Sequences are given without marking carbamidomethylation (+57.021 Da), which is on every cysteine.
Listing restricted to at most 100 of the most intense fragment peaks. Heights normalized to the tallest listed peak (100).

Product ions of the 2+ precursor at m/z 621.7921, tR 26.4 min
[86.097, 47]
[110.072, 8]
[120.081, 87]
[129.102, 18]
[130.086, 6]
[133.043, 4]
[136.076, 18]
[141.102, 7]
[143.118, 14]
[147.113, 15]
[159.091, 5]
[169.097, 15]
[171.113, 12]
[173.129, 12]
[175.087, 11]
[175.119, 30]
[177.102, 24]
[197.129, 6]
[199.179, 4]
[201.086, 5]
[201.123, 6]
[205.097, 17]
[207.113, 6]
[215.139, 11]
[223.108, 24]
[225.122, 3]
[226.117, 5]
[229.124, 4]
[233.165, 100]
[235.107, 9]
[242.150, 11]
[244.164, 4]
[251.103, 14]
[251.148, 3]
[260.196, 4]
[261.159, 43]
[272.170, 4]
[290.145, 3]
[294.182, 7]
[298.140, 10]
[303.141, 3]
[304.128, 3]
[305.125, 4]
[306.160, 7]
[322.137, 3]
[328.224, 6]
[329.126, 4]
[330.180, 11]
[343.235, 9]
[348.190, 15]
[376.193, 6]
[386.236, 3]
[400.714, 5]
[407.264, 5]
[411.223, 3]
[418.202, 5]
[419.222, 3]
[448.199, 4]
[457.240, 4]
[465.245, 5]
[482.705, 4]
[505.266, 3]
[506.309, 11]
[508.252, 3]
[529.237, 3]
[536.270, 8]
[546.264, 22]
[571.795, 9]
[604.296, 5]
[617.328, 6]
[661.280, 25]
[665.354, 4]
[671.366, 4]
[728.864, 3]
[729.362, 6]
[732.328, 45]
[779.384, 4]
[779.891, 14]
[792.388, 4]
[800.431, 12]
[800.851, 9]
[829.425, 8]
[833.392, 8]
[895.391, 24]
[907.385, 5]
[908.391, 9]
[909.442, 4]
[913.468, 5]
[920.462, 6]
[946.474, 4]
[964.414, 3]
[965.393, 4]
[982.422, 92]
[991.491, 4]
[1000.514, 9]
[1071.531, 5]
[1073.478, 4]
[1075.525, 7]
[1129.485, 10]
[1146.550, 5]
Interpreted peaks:
  233.165 a2
  982.422 y8
  120.081 imm. F
  86.097 imm. L/I
  732.328 y6
  261.159 b2
  175.119 y1
  661.280 y5
  223.108 internal-SY-28
  895.391 y7
  546.264 y4
  136.076 imm. Y
  348.190 b3
  251.103 internal-SY
  330.180 b3-18
  1129.485 y9
  235.107 internal-FS
  207.113 internal-FS-28
  418.202 y3
  965.393 y8-17
  448.199 y7^2
  482.705 y8-18^2
  322.137 y5-18^2
  964.414 y8-18
  290.145 y2
  529.237 y4-17
Top hit: LFSYADQQDR
Reliability: secure
Monoisotopic mass: 1241.5677 Da
Precursor error: +1.6 ppm
Share of listed intensity explained: 56%
Source protein: Vacuolar protein sorting-associated protein VTA1-like protein (PSYICH_LOCUS6112, A0A9P0CR36)
Organism: Psylliodes chrysocephalus
Measured neutral mass: 1241.570 Da
Residues the ladder does not order: none

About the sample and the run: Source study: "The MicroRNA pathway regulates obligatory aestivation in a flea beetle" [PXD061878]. The specimen is from Psylliodes chrysocephalus. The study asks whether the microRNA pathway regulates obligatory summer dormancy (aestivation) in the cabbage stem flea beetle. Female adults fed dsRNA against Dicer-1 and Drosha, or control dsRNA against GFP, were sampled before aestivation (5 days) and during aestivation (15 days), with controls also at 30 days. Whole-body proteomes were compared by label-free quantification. The sample: material: whole body, adult females (pool of 4). Proteolysis: trypsin. The spectra come from Q Exactive, and fragmentation was by HCD.